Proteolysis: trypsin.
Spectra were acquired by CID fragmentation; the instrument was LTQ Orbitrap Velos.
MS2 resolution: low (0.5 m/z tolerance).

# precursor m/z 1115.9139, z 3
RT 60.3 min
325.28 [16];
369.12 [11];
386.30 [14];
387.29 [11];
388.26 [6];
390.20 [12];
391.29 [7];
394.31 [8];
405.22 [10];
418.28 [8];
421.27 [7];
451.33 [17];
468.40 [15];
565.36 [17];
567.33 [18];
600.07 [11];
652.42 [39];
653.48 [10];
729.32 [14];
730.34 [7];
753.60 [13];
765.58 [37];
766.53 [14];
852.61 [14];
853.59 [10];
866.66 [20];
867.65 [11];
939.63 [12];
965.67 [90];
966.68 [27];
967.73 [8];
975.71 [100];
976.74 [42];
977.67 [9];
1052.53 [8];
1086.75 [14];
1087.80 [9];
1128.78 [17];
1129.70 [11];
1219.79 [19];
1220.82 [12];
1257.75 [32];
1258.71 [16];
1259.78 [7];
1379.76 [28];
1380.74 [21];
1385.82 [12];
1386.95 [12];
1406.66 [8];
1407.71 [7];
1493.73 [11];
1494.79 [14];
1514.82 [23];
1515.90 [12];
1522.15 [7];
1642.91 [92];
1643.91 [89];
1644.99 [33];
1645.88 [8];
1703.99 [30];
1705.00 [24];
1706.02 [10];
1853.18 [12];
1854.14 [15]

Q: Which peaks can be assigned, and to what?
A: 451.33 = y1; 468.40 = b1; 565.36 = y2; 567.33 = b2; 652.42 = y3; 653.48 = y3 isotope; 753.60 = b3; 765.58 = y4; 766.53 = y4 isotope; 852.61 = y12^2+; 866.66 = b4; 867.65 = b4 isotope; 965.67 = b5; 966.68 = b5 isotope; 975.71 = y6; 976.74 = y6 isotope; 1086.75 = y7-H2O; 1087.80 = y7-H2O isotope; 1128.78 = b6; 1129.70 = b6 isotope; 1219.79 = y8; 1220.82 = y8 isotope; 1257.75 = b7; 1258.71 = b7 isotope; 1379.76 = y9; 1380.74 = y9 isotope; 1385.82 = b8; 1386.95 = b8 isotope; 1493.73 = y10; 1514.82 = b9; 1515.90 = b9 isotope; 1642.91 = b10; 1643.91 = b10 isotope; 1703.99 = y12; 1705.00 = y12 isotope; 1853.18 = b12; 1854.14 = b12 isotope

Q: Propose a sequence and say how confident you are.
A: [iTRAQ8plex]-YVWLVYEQEQPLNC[Carbamidomethyl]DEPILSNK[iTRAQ8plex], probability 99%